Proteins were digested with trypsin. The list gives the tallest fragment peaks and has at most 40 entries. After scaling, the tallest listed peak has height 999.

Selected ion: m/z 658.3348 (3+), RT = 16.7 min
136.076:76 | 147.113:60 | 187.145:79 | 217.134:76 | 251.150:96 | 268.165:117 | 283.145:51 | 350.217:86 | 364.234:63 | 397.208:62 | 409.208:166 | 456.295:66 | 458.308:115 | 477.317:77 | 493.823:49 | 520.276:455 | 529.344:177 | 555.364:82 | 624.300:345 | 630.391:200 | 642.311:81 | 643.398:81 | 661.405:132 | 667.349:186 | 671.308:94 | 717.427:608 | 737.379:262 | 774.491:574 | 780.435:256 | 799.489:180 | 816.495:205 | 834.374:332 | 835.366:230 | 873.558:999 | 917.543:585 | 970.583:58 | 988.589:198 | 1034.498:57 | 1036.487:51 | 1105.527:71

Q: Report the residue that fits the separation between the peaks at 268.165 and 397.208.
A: The observed gap, 129.043, agrees with the residue mass of glutamate (E), 129.043.

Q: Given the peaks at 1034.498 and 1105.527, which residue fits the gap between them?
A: Observed difference: 71.029. Matching residue: alanine (A). Residue mass: 71.037.

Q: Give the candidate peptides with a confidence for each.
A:
#1 PAVESGTIIASIYFDFDK (prob. 99%)

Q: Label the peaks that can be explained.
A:
624.300	b7-H2O
834.374	y6
737.379	b8-H2O
409.208	y3
268.165	b3
671.308	y5
642.311	b7
136.076	imm. Y
1105.527	y9
397.208	b4
147.113	y1
1034.498	y8

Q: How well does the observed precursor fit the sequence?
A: The error is -0.2 ppm, given a calculated m/z of 658.3349.